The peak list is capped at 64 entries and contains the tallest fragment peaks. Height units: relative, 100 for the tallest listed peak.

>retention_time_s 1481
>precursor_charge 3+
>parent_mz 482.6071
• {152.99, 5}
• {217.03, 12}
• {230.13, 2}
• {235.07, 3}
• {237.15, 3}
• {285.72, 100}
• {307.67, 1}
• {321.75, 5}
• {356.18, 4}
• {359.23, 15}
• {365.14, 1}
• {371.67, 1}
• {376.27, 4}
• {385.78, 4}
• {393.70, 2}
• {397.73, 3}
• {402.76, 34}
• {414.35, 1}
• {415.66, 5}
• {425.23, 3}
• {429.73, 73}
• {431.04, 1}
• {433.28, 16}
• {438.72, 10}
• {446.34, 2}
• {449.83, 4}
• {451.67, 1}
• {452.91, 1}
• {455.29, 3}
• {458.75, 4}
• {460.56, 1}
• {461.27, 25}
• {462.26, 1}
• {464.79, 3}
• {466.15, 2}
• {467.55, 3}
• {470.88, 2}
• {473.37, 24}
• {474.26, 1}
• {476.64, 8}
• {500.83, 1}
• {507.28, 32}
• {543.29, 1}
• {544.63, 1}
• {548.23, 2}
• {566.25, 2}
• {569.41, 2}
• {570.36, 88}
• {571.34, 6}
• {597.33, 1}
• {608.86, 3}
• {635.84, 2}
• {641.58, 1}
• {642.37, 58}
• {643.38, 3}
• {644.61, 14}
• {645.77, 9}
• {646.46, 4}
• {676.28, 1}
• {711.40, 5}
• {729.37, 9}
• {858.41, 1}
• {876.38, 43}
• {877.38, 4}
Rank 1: [TMT6plex]-SEPVSM[Oxidation]PPK[TMT6plex]
Match confidence: 99%
Elemental formula: C58[13C]8H110N12[15N]2O19S; Share of listed intensity explained: 73%; Cleavages seen: 6 of 8; Protein match: Proto-oncogene vav (VAV1, P15498); Measured neutral mass: 1444.799 Da; Residues the ladder does not order: S1-E2, P3-V4
Fragment matches: 376.27 -> y1 | 473.37 -> y2 | 237.15 -> y2^2 | 570.36 -> y3 | 285.72 -> y3^2 | 402.76 -> y5^2 | 446.34 -> b2 | 642.37 -> b4 | 321.75 -> b4^2 | 729.37 -> b5 | 876.38 -> b6 | 438.72 -> b6^2 | 455.29 -> y2-H2O | 711.40 -> b5-H2O | 356.18 -> b5-H2O^2 | 429.73 -> b6-H2O^2 | 359.23 -> y4^2 or y1-NH3 | 476.64 -> prec-H2O^3 | 474.26 -> y2 isotope | 571.34 -> y3 isotope | 643.38 -> b4 isotope | 877.38 -> b6 isotope

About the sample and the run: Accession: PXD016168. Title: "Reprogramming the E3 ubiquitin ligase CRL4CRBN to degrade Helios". The origin of the sample is Homo sapiens. Proteins were subjected to digestion with trypsin. For these measurements the instrument was Orbitrap Fusion Lumos and fragmentation was done by CID. Expect fragment mass errors of up to 0.5 m/z.